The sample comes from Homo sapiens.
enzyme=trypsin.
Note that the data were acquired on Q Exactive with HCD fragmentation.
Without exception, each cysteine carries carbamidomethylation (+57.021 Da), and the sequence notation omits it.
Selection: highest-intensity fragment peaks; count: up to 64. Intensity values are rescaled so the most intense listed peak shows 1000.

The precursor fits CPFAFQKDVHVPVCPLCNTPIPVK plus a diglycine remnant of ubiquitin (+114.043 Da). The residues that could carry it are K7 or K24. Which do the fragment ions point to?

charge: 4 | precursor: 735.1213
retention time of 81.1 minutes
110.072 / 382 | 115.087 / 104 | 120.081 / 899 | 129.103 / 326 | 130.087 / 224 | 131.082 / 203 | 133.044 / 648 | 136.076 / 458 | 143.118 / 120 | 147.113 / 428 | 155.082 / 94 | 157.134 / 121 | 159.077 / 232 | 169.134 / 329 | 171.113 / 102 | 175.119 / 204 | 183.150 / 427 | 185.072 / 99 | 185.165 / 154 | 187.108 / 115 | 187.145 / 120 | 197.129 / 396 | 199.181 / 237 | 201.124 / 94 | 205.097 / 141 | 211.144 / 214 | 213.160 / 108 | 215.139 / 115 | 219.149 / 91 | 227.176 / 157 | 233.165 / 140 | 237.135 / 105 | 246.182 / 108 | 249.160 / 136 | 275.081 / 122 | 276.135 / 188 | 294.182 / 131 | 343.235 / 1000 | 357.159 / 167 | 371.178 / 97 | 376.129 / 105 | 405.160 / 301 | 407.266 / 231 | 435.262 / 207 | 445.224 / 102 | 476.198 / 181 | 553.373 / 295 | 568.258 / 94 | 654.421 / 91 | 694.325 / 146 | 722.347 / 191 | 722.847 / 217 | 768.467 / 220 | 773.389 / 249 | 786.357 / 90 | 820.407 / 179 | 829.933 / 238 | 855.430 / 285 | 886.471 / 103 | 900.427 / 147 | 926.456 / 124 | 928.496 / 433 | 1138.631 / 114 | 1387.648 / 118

K7 bears the modification, and the peptide is CPFAFQK(gg)DVHVPVCPLCNTPIPVK. Modification at K7 explains y1 at 147.113, y3 at 343.235 and y8 at 928.496; modification at K24 does not.

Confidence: confident
Peak labels: y3 = 343.235; immonium F = 120.081; a1 = 133.044; y8 = 928.496; y1 = 147.113; int(PL-28) = 183.150; int(VP) = 197.129; immonium H = 110.072; int(VP-28) = 169.134; y1-18 = 129.103; b3 = 405.160; y5 = 553.373; int(PIPV) = 407.266; y1-17 = 130.087; y7 = 768.467; b11(2+) iso1 = 722.847; int(PL) = 211.144; b11(2+) = 722.347; int(FQ) = 276.135; b4 = 476.198; b13(2+) = 820.407; int(PVC) = 357.159; b14(2+) = 900.427; int(CN) = 275.081; y10 = 1138.631; y2 = 246.182; int(VH) = 237.135; int(CNT) = 376.129; int(CPL) = 371.178; y6 = 654.421